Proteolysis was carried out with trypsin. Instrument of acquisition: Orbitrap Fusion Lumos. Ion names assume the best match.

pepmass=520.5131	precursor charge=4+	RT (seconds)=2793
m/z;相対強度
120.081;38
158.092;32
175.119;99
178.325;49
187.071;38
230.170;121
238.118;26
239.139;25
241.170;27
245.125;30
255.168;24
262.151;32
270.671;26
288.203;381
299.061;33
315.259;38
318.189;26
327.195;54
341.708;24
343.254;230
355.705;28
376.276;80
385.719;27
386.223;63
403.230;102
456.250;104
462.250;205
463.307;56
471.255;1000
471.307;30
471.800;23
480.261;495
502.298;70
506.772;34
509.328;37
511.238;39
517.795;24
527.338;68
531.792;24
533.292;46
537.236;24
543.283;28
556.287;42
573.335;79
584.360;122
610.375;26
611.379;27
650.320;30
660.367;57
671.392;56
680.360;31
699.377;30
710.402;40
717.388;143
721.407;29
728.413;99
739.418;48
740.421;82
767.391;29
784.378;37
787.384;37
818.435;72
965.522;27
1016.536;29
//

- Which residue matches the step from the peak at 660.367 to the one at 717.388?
  Spacing 57.021 -> glycine (G), residue mass 57.021.

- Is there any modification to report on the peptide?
  Yes. Mods: a TMT 6/10/11-plex tag on the N-terminus and phosphorylation on S9.

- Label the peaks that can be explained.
  175.119 → y1 +R
288.203 → y2 +I
403.230 → y3 +D
502.298 → y4 +V
573.335 → y5 +A
660.367 → y6 +S
717.388 → y7 +G
818.435 → y8 +T
1016.536 → y10 +PT
343.254 → b1 +[TMT6plex]-L
527.338 → b3 +PS
584.360 → b4 +G
671.392 → b5 +S
728.413 → b6 +G
158.092 → y1-NH3
699.377 → y7-H2O
543.283 → y11-H3PO4²⁺
509.328 → b3-H2O
710.402 → b6-H2O
965.522 → b9-H3PO4
315.259 → a1
230.170 → intact tag

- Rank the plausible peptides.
  [TMT6plex]-LPSGSGPAS[Phospho]PTTGSAVDIR 98%

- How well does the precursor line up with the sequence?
  The calculated m/z comes out at 520.5135, for an error of -0.7 ppm.

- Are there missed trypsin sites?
  The peptide contains none.

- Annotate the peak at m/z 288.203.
  m/z 288.203 = y2; the last 2 residues (IR), charge 1+.

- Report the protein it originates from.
  AHNAK nucleoprotein (Ahnak, E9Q616), residues 209 to 227.